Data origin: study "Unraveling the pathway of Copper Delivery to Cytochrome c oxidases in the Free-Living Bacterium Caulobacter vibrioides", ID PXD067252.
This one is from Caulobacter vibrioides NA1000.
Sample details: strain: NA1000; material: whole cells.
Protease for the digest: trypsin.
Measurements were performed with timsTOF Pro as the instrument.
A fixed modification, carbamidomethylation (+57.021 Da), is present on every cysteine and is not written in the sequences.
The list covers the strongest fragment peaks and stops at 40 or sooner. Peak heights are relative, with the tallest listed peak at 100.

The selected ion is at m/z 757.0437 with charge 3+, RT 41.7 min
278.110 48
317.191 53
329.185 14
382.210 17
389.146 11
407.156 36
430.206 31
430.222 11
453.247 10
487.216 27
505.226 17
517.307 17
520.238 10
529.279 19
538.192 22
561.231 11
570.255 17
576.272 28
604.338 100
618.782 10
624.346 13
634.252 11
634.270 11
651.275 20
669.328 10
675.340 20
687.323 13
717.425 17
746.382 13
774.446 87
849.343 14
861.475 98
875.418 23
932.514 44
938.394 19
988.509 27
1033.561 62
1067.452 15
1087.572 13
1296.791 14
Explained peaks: b2 = 278.110 | y3 = 317.191 | b3-H2O = 389.146 | b3 = 407.156 | y5 = 517.307 | b4 = 538.192 | y6 = 604.338 | b5-NH3 = 634.252 | b5 = 651.275 | y7 = 717.425 | y8 = 774.446 | b7-H2O = 849.343 | y9 = 861.475 | y10 = 932.514 | b8 = 938.394 | y11 = 1033.561
Candidate peptides:
1. NYEMLSEAAGAVTASGISTVAAR, 99%
Mass error: +1.6 ppm
Bond coverage: 13 of 22
Source protein: Polar localization protein TipN (tipN, A0A0H3C899)
Organism: Caulobacter vibrioides
Neutral mass: 2268.109 Da